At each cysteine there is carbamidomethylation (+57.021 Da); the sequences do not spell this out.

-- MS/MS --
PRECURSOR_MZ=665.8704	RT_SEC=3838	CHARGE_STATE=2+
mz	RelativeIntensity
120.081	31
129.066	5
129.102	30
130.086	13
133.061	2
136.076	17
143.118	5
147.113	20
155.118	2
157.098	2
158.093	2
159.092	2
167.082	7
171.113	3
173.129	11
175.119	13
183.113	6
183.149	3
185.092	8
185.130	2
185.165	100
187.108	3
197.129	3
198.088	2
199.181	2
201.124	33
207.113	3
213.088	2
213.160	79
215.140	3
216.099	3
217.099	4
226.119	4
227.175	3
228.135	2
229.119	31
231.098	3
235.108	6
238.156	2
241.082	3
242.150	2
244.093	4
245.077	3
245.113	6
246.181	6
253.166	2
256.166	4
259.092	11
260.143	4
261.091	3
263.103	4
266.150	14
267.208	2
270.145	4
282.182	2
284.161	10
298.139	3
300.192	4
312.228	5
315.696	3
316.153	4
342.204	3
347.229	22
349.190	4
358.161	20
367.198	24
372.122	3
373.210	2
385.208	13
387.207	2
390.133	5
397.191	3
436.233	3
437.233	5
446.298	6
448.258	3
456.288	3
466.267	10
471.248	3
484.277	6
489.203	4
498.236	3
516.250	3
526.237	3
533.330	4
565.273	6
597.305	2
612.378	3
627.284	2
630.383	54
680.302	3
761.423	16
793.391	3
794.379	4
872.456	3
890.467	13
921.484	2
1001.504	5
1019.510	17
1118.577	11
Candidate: VLVEEMPSVTVK
Certainty: 0.99
Other possibilities: none in contention
PTMs: none
Molecular formula: C59H103N13O19S
Theoretical neutral mass: 1329.7214 Da
Precursor mass error: +3.6 ppm
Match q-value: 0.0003
Taxon: Treponema denticola
Precursor neutral mass: 1329.726 Da
Order not shown by the fragments: V1-L2
Assigned peaks:
129.102,y1-H2O
130.086,y1-NH3
147.113,y1
157.098,internal-PS-CO
167.082,internal-PS-H2O
185.092,internal-PS
185.165,a2
187.108,internal-SV
213.160,b2
229.119,internal-VE
231.098,internal-EE-CO
241.082,internal-EE-H2O
246.181,y2
259.092,internal-EE
261.091,internal-EM
266.150,internal-PSV-H2O
282.182,internal-VTV-H2O
284.161,internal-PSV
300.192,internal-VTV
312.228,b3
315.696,y6^2
342.204,internal-LVE
347.229,y3
358.161,internal-VEE
372.122,internal-EEM-H2O
385.208,internal-PSVT
390.133,internal-EEM
446.298,y4
471.248,internal-LVEE
484.277,internal-PSVTV
489.203,internal-VEEM
533.330,y5
612.378,y6-H2O
630.383,y6
761.423,y7
872.456,y8-H2O
890.467,y8
1001.504,y9-H2O
1019.510,y9
1118.577,y10
Another precursor seems to contribute: LSDLIDEGNDKLDFNER, 3+, precursor 664.99. Ions: y1 175.119, b2 201.124, b3 316.153, y4 565.273, y5 680.302, y6 793.391, y7 921.484

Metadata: Species: Treponema denticola ATCC 35405. The sample: strain: ATCC 35405. The digest was prepared with trypsin. Instrument and fragmentation method: Q Exactive, HCD.